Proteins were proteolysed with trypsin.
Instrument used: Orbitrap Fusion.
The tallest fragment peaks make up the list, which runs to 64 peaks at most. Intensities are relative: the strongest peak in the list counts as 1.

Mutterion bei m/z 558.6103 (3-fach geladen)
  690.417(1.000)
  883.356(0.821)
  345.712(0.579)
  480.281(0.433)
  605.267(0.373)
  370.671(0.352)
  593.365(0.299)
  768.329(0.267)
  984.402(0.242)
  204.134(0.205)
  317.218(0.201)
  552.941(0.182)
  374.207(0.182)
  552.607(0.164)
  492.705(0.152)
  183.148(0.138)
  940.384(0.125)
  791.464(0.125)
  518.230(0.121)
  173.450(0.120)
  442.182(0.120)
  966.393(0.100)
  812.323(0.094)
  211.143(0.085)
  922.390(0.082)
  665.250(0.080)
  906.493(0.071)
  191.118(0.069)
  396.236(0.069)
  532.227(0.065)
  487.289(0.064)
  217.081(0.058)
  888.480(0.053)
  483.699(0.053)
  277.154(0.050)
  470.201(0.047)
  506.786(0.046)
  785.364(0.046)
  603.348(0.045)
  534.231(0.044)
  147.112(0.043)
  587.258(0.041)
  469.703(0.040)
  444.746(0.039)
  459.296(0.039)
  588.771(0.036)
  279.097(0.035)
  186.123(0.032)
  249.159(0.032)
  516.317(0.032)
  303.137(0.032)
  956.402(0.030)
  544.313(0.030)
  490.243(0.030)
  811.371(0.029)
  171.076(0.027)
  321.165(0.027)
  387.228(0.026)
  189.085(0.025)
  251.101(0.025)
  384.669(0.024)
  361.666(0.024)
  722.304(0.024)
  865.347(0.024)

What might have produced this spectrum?
AFRDDYDTPIYLGK
ID confidence: high, 99%

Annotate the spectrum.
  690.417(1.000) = y6
  883.356(0.821) = b7
  345.712(0.579) = y6²⁺
  480.281(0.433) = y4
  605.267(0.373) = b5
  370.671(0.352) = ?
  593.365(0.299) = y5
  768.329(0.267) = b6
  984.402(0.242) = b8
  204.134(0.205) = y2
  317.218(0.201) = y3
  552.941(0.182) = prec-H2O³⁺ 13C
  374.207(0.182) = int(PIY)
  552.607(0.164) = prec-H2O³⁺
  492.705(0.152) = b8²⁺
  183.148(0.138) = int(PI-CO)
  940.384(0.125) = ?
  791.464(0.125) = y7
  518.230(0.121) = ?
  173.450(0.120) = ?
  442.182(0.120) = b7²⁺
  966.393(0.100) = b8-H2O
  812.323(0.094) = ?
  211.143(0.085) = int(PI)
  922.390(0.082) = ?
  665.250(0.080) = ?
  906.493(0.071) = y8
  191.118(0.069) = a2
  396.236(0.069) = y7²⁺
  532.227(0.065) = b9-H2O²⁺
  487.289(0.064) = int(PIYL)
  217.081(0.058) = int(DT)
  888.480(0.053) = y8-H2O
  483.699(0.053) = b8-H2O²⁺
  277.154(0.050) = int(IY)
  470.201(0.047) = ?
  506.786(0.046) = ?
  785.364(0.046) = ?
  603.348(0.045) = ?
  534.231(0.044) = int(FRDD)
  147.112(0.043) = y1
  587.258(0.041) = b5-H2O
  469.703(0.040) = ?
  444.746(0.039) = y8-H2O²⁺
  459.296(0.039) = ?
  588.771(0.036) = b10-H2O²⁺
  279.097(0.035) = int(DY)
  186.123(0.032) = y2-H2O
  249.159(0.032) = int(IY-CO)
  516.317(0.032) = ?
  303.137(0.032) = b5²⁺
  956.402(0.030) = a8
  544.313(0.030) = int(PIYLG)
  490.243(0.030) = b4
  811.371(0.029) = ?
  171.076(0.027) = ?
  321.165(0.027) = ?
  387.228(0.026) = y7-H2O²⁺
  189.085(0.025) = int(DT-CO)
  251.101(0.025) = int(DY-CO)
  384.669(0.024) = b6²⁺
  361.666(0.024) = ?
  722.304(0.024) = ?
  865.347(0.024) = b7-H2O

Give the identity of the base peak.
The ion y6 gives the peak at m/z 690.417; it corresponds to the last 6 residues (PIYLGK), charge 1+.

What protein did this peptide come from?
Glutamate synthase (NADPH/NADH) small chain (gltA, A0A3E2VRQ3, Enterocloster citroniae), residues 267 to 280; number of other genes with the same peptide: 1.

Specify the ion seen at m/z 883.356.
For m/z 883.356, the assignment is b7: the first 7 residues (AFRDDYD), charge 1+.

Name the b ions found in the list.
b4, b5, b6, b7 and b8.